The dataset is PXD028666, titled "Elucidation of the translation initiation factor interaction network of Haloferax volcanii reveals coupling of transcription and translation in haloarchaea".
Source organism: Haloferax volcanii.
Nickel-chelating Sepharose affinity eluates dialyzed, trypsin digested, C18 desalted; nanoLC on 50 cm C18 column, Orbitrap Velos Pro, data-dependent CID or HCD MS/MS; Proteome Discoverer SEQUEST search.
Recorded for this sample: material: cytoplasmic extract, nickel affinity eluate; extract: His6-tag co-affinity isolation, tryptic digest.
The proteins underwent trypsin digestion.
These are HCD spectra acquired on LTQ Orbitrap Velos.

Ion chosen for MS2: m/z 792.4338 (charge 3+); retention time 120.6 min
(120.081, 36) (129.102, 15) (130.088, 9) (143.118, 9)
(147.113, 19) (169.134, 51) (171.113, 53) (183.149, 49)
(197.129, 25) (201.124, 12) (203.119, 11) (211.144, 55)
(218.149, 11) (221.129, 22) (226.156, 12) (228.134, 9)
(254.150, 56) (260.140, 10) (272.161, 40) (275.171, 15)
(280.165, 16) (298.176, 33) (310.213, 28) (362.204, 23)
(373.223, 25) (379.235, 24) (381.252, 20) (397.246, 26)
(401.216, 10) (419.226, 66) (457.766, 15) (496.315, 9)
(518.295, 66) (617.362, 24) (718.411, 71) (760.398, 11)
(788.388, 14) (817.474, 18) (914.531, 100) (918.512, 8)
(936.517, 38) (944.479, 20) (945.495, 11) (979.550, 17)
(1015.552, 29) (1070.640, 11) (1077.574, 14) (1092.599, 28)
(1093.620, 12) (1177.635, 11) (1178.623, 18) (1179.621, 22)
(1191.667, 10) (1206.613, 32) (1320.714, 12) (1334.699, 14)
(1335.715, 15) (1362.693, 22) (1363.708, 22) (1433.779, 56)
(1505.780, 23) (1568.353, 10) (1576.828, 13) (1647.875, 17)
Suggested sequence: IGTFPLVAAANEVGVPVTVVGSGAK with a sodium ion in place of a proton (+21.982 Da); the site is not settled
P(correct): 90%
Measured neutral mass: 2374.280 Da
Labelled peaks: y10+ 914.531 | y8+ 718.411 | b4+ 419.226 | y6+ 518.295 | b3-H2O+ 254.150 | internal-PL 211.144 | b2+ 171.113 | internal-VP-CO 169.134 | internal-PL-CO 183.149 | b3+ 272.161 | F immonium 120.081 | internal-PVT 298.176 | b12+ 1206.613 | internal-PLV 310.213 | internal-VPVT 397.246 | internal-VP 197.129 | y7+ 617.362 | y4+ 362.204 | y16+ 1505.780 | b14+ 1362.693 | a12+ M+1 1179.621 | internal-PLVA 381.252 | y1+ 147.113 | a12+ 1178.623 | y9+ 817.474 | y18+ 1647.875 | internal-PVT-H2O 280.165 | y1-H2O+ 129.102 | y3+ 275.171 | y10++ 457.766 | a14+ 1334.699 | y17+ 1576.828 | y14+ 1320.714 | y2-NH3+ 201.124 | y2+ 218.149 | b4-H2O+ 401.216 | y1-NH3+ 130.088 | a2+ 143.118 | internal-PVTVV 496.315